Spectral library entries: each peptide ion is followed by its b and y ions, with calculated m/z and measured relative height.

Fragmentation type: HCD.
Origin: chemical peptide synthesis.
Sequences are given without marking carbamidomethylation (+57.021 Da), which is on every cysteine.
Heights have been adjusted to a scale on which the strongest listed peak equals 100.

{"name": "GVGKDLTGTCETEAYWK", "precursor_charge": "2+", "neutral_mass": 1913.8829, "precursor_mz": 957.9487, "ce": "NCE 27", "mzs": [147.1128, 333.1921, 342.2136, 457.2405, 496.2554, 567.2925, 570.3246, 671.3723, 696.3351, 797.3828, 829.4414, 851.3931, 879.9038, 926.4254, 1086.4561, 1118.5146, 1187.5038, 1244.5253, 1345.5729, 1348.6050, 1419.6421, 1458.6570, 1573.6840, 1582.7053], "intensities": [24, 100, 16, 47, 34, 37, 69, 55, 9, 13, 13, 23, 84, 18, 26, 8, 20, 92, 89, 18, 19, 42, 67, 39], "assignment": ["y1", "y2", "b4", "b5", "y3", "y4", "b6", "b7", "y5", "y6", "b9", "y14++", "y15++", "y7", "y8", "b11", "y9", "y10", "y11", "b13", "b14", "y12", "y13", "b15"]}

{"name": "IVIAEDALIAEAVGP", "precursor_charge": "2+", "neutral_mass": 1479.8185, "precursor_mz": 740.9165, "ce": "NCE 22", "mzs": [116.0706, 173.0921, 213.1598, 272.1605, 326.2438, 343.1976, 397.2809, 472.2402, 526.3235, 543.2773, 641.3505, 656.3614, 712.3876, 825.4716, 938.5557, 1009.5928, 1138.6354, 1209.6725, 1308.7410, 1365.7625], "intensities": [43, 100, 17, 16, 6, 10, 4, 6, 7, 16, 3, 10, 11, 28, 34, 18, 17, 34, 14, 7], "assignment": ["y1", "y2", "b2", "y3", "b3", "y4", "b4", "y5", "b5", "y6", "b6", "y7", "b7", "b8", "b9", "b10", "b11", "b12", "b13", "b14"]}

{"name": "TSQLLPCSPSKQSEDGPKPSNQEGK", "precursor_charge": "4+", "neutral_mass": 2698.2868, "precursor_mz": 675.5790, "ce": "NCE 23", "mzs": [189.0870, 204.1343, 317.1456, 430.2296, 521.2698, 543.3137, 578.7833, 687.3165, 719.6674, 757.3621, 795.0568, 832.7272, 837.7430, 866.7537, 906.9253, 950.4557, 1078.9974], "intensities": [8, 2, 7, 13, 8, 10, 2, 2, 100, 43, 35, 5, 18, 2, 1, 1, 3], "assignment": ["b2", "y2", "b3", "b4", "y10++", "b5", "y11++", "y19+++", "y20+++", "y21+++", "y22+++", "b23+++", "y23+++", "y24+++", "b17++", "y18++", "y20++"]}